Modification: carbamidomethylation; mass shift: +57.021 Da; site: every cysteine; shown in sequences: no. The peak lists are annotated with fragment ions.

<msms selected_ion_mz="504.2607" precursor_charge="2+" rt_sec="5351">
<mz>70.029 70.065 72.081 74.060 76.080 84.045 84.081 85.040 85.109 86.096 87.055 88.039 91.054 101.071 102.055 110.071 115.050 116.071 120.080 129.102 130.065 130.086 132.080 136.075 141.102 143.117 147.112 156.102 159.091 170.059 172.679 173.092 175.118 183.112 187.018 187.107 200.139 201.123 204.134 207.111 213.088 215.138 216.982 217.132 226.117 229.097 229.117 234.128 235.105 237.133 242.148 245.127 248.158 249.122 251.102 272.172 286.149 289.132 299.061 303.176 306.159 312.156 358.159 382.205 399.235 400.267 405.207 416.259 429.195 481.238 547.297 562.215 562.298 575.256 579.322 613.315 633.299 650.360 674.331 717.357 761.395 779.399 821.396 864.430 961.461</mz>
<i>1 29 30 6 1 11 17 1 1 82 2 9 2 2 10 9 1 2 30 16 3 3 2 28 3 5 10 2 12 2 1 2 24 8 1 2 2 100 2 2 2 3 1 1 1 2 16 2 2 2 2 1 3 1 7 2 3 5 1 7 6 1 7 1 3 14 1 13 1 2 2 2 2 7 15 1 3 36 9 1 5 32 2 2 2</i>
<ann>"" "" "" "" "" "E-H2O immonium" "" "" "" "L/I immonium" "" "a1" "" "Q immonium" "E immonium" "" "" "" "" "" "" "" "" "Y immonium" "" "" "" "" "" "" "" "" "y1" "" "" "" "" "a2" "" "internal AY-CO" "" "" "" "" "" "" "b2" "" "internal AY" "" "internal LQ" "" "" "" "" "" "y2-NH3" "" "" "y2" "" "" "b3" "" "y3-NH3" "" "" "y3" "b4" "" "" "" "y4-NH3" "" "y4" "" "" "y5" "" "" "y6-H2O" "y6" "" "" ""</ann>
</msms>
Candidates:
* DLEAYLQR | 99%
PTMs: none | Formula: C44H70N12O15 | Precursor error: -1.5 ppm | Explained intensity: 58% | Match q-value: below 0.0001 | Protein: CTNNA (MEDL_25726, A0A8S3RZT4) | Location: 688-695 | Taxon: Mytilus edulis | Order taken from the database: D1-L2

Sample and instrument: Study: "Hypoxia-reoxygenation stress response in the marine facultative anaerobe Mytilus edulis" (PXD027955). The sample comes from Mytilus edulis. Conditions of this sample: material: digestive gland mitochondria; extract: phosphoprotein enrichment; treatment: hypoxia-reoxygenation (10 min anoxia, 15 min reoxygenation). For digestion, trypsin was used. Note that the instrument was Q Exactive.